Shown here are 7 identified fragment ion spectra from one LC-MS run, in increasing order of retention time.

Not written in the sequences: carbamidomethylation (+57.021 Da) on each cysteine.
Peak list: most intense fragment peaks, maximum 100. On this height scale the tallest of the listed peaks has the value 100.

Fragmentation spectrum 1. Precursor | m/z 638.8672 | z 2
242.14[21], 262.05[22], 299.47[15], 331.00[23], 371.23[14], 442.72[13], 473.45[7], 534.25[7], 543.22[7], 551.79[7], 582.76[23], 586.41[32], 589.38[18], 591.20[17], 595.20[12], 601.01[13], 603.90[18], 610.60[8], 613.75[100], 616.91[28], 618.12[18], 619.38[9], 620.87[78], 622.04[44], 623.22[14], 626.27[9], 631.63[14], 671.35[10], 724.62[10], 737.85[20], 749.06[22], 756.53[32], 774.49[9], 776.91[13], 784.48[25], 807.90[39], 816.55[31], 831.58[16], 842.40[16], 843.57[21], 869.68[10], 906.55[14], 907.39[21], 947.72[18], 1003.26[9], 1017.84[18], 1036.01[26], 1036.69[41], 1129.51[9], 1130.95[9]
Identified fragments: y(7) = 807.90, y(8) +V = 906.55, y(10)++ +KE = 582.76, b(2) +LK = 242.14, b(3) +E = 371.23, b(7) = 756.53, b(8) +I = 869.68
Candidate peptides:
#1 LKEVANTIFNK (confidence 99%)
Mods: none; Precursor mass error: +0.9 ppm

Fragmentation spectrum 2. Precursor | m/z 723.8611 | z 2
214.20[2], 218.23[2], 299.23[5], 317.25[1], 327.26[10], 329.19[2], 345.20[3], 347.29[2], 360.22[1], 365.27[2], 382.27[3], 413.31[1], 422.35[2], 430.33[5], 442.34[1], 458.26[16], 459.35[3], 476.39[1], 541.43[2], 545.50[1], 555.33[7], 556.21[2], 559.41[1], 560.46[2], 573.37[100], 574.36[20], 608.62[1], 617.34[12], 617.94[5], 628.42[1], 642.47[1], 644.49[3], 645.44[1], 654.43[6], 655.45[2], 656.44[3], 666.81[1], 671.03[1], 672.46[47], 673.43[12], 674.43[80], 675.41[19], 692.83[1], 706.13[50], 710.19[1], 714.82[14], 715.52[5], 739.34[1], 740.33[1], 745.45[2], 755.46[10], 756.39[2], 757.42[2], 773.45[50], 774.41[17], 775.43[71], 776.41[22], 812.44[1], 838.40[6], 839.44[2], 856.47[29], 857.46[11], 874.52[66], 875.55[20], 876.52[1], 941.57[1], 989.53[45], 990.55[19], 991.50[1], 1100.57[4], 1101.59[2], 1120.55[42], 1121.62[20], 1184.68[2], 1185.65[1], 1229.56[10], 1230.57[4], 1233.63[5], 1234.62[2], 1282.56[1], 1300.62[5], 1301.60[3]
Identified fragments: y(2) +AK = 218.23, y(3) +E = 347.29, y(6) +TPE = 674.43, y(7) +T = 775.43, y(8) +V = 874.52, y(9) +D = 989.53, y(10) +M = 1120.55, y(11) +I = 1233.63, y(11)++ = 617.34, b(3) +GGV = 214.20, b(4) +I = 327.26, b(5) +M = 458.26, b(7) +DV = 672.46, b(8) +T = 773.45, b(11) +TPE = 1100.57, b(12) +E = 1229.56, b(13) +A = 1300.62, y(6)-H2O = 656.44, y(7)-H2O = 757.42, b(7)-H2O = 654.43, b(8)-H2O = 755.46, a(4) = 299.23, a(5) = 430.33, a(7) = 644.49, y(5) or b(6) = 573.37, b(9)-H2O or y(8)-H2O = 856.47, prec-H2O++ = 714.82, b(7)-H2O isotope = 655.45, b(7) isotope = 673.43, y(6) isotope = 675.41, b(8)-H2O isotope = 756.39, b(8) isotope = 774.41, y(7) isotope = 776.41, y(8) isotope = 875.55, y(9) isotope = 990.55, b(11) isotope = 1101.59, y(10) isotope = 1121.62, b(12) isotope = 1230.57, y(11) isotope = 1234.62, b(13) isotope = 1301.60
Candidate peptides:
#1 GGVIMDVTTPEEAK (confidence 99%)
Mods: none; Precursor mass error: +0.3 ppm; Organism: Eubacterium limosum

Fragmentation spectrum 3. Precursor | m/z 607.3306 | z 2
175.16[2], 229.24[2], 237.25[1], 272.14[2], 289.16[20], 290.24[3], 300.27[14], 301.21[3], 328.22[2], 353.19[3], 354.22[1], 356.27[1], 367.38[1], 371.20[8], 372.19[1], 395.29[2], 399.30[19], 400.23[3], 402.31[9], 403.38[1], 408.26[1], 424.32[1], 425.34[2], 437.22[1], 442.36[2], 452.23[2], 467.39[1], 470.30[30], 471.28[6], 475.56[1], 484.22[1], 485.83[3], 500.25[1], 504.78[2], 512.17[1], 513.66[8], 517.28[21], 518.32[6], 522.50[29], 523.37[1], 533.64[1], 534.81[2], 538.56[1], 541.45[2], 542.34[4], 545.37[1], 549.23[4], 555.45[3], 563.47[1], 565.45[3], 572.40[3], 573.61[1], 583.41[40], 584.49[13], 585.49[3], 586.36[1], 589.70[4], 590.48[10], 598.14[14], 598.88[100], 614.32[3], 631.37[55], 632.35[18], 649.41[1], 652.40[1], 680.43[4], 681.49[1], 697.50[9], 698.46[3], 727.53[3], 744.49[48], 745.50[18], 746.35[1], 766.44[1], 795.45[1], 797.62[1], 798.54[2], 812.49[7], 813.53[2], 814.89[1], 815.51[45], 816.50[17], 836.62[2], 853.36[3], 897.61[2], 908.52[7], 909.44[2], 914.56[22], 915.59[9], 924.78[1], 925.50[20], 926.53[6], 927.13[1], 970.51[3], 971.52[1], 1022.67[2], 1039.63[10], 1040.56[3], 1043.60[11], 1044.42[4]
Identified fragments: y(2) +NR = 289.16, y(3) +L = 402.31, y(4) +D = 517.28, y(5) +N = 631.37, y(6) +L = 744.49, y(7) +A = 815.51, y(8) +V = 914.56, y(9) +E = 1043.60, y(9)++ = 522.50, b(3) +AVE = 300.27, b(4) +V = 399.30, b(5) +A = 470.30, b(6) +L = 583.41, b(7) +N = 697.50, b(8) +D = 812.49, b(9) +L = 925.50, b(10) +N = 1039.63, y(5)-NH3 = 614.32, y(6)-NH3 = 727.53, y(7)-NH3 = 798.54, b(5)-H2O = 452.23, b(6)-H2O = 565.45, b(7)-NH3 = 680.43, b(9)-NH3 = 908.52, a(4) = 371.20, a(5) = 442.36, a(6) = 555.45, prec-H2O++ = 598.14, b(4) isotope = 400.23, y(3) isotope = 403.38, b(5) isotope = 471.28, y(4) isotope = 518.32, b(6) isotope = 584.49, y(5) isotope = 632.35, b(7)-NH3 isotope = 681.49, b(7) isotope = 698.46, y(6) isotope = 745.50, b(8) isotope = 813.53, y(7) isotope = 816.50, b(9)-NH3 isotope = 909.44, y(8) isotope = 915.59, b(9) isotope = 926.53, b(10) isotope = 1040.56, y(9) isotope = 1044.42
Candidate peptides:
#1 AVEVALNDLNR (confidence 99%)
Mods: none; Precursor mass error: +0.3 ppm; Organism: Eubacterium limosum

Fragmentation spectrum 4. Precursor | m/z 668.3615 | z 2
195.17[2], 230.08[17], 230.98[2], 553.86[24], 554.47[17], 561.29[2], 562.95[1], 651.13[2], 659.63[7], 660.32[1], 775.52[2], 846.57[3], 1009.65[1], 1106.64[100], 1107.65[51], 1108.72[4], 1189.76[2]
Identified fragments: y(7) = 775.52, y(8) +A = 846.57, y(9) +Y = 1009.65, y(10) +P = 1106.64, y(10)++ = 553.86, b(2) +TQ = 230.08, b(5) +PYA = 561.29, b(11) = 1189.76, prec-H2O++ = 659.63, y(10) isotope = 1107.65
Candidate peptides:
#1 TQPYASEISLVK (confidence 90%)
Mods: none; Precursor mass error: +0.2 ppm

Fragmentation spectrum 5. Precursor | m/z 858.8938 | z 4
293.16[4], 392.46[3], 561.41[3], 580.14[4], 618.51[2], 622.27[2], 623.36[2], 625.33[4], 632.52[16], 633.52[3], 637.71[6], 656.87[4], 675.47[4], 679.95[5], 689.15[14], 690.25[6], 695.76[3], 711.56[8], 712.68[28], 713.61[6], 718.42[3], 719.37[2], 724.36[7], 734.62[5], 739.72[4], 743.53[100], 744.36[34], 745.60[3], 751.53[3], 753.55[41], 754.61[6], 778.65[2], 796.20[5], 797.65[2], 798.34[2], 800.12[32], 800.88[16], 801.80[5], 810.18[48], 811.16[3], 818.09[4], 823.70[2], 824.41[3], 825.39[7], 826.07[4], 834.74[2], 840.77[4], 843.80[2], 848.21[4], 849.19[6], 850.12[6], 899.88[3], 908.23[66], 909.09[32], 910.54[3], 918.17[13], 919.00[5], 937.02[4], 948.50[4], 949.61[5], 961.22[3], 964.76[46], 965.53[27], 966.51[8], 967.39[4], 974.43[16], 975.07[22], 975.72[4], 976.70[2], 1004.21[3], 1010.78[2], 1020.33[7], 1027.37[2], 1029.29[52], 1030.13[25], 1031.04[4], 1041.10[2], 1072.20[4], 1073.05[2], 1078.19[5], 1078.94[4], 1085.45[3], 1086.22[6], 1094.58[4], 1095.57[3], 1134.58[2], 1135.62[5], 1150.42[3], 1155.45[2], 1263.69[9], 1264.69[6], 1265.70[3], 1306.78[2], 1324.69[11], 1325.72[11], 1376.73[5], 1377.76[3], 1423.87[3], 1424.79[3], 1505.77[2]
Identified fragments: y(5) = 625.33, y(12)++ = 743.53, y(13)++ +I = 800.12, y(15)++ +TD = 908.23, y(16)++ +I = 964.76, y(17)++ +E = 1029.29, y(18)++ +I = 1085.45, b(8) = 948.50, b(10) +GE = 1134.58, b(11) +E = 1263.69, b(11)++ = 632.52, b(12) +I = 1376.73, b(12)++ = 689.15, b(13) +E = 1505.77, b(13)++ = 753.55, b(16)++ +ITD = 918.17, b(17)++ +I = 974.43, b(14)++ or y(20)+++ = 810.18, b(11) isotope = 1264.69, b(12) isotope = 1377.76
Candidate peptides:
#1 AEIYKDDLGEEIEITDIPDDM(ox)KEEAESYR (confidence 90%)
Mods: oxidation on M21; Precursor mass error: +0.3 ppm

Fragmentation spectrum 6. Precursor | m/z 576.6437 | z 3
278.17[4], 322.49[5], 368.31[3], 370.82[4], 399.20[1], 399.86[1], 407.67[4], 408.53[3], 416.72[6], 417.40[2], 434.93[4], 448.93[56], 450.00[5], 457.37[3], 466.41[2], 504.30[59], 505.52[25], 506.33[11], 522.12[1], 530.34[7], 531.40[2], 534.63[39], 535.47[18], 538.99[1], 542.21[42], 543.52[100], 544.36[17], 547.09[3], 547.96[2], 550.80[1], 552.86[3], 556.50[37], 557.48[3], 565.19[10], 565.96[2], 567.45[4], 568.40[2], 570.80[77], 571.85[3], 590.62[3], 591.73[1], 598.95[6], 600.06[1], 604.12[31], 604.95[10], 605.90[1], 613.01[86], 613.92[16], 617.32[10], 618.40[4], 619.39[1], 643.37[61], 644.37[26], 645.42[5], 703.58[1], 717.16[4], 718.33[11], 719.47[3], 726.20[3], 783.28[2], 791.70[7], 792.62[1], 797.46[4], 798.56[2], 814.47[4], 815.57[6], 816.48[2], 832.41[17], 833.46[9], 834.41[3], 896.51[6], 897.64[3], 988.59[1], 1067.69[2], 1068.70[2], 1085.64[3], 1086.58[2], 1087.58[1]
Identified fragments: y(2) +MK = 278.17, y(4) +PE = 504.30, y(5) +I = 617.32, y(6) +T = 718.33, y(7) +N = 832.41, y(7)++ = 416.72, y(10) +PGV = 1085.64, y(10)++ = 543.52, b(4) = 530.34, b(5) +I = 643.37, b(6)++ +P = 370.82, b(7) +G = 797.46, b(8) +V = 896.51, b(8)++ = 448.93, b(10)++ +NT = 556.50, b(11)++ +I = 613.01, prec-H2O+++ = 570.80, b(4) isotope = 531.40, y(5) isotope = 618.40, b(5) isotope = 644.37, y(6) isotope = 719.47, b(7) isotope = 798.56, y(7) isotope = 833.46, b(8) isotope = 897.64, y(10) isotope = 1086.58
Candidate peptides:
#1 REPFIPGVNTIPEMK (confidence 99%)
Mods: none; Precursor mass error: +1.0 ppm

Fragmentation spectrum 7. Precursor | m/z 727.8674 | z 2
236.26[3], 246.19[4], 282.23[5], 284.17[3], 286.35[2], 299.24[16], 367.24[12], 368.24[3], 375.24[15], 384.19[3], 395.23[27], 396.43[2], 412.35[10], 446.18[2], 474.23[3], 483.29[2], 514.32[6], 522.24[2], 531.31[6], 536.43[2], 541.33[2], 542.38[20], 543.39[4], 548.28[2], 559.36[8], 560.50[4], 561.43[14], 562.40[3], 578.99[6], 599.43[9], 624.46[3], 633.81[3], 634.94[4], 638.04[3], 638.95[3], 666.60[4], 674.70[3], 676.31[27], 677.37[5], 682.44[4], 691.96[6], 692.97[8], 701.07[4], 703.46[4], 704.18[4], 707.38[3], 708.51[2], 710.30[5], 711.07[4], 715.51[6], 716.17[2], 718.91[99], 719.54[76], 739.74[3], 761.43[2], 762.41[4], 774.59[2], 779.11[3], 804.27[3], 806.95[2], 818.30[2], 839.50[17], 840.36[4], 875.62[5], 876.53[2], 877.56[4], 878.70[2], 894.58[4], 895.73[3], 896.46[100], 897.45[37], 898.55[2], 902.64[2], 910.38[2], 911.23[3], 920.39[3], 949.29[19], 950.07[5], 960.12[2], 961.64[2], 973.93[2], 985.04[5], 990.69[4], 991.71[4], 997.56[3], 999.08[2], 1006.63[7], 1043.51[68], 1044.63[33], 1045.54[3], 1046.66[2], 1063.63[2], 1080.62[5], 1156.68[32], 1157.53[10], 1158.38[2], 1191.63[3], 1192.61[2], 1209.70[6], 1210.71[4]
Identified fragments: y(2) +AR = 246.19, y(3) +E = 375.24, y(4) +V = 474.23, y(5) +S = 561.43, y(6) +D = 676.31, y(7) +Y = 839.50, y(8) +G = 896.46, y(9) +F = 1043.51, y(10) +L = 1156.68, b(3) +QGL = 299.24, b(4) +L = 412.35, b(5) +F = 559.36, b(8) +GYD = 894.58, b(10) +SV = 1080.62, b(11) +E = 1209.70, b(3)-NH3 = 282.23, b(4)-NH3 = 395.23, b(5)-H2O = 541.33, b(5)-NH3 = 542.38, b(6)-NH3 = 599.43, b(7)-H2O = 761.43, b(7)-NH3 = 762.41, b(8)-NH3 = 877.56, b(10)-NH3 = 1063.63, b(11)-H2O = 1191.63, prec-H2O++ = 718.91, b(5) isotope = 560.50, y(5) isotope = 562.40, y(6) isotope = 677.37, y(7) isotope = 840.36, b(8)-NH3 isotope = 878.70, y(8) isotope = 897.45, y(9) isotope = 1044.63, y(10) isotope = 1157.53, b(11) isotope = 1210.71
Candidate peptides:
#1 QGLLFGYDSVEAR (confidence 99%)
Mods: none; Precursor mass error: +0.1 ppm

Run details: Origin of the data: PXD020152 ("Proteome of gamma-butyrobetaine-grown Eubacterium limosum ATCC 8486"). The origin of the sample is Eubacterium limosum. The proteins underwent trypsin digestion. Which instrument? Orbitrap Fusion. Fragment m/z values are accurate only to about 0.5.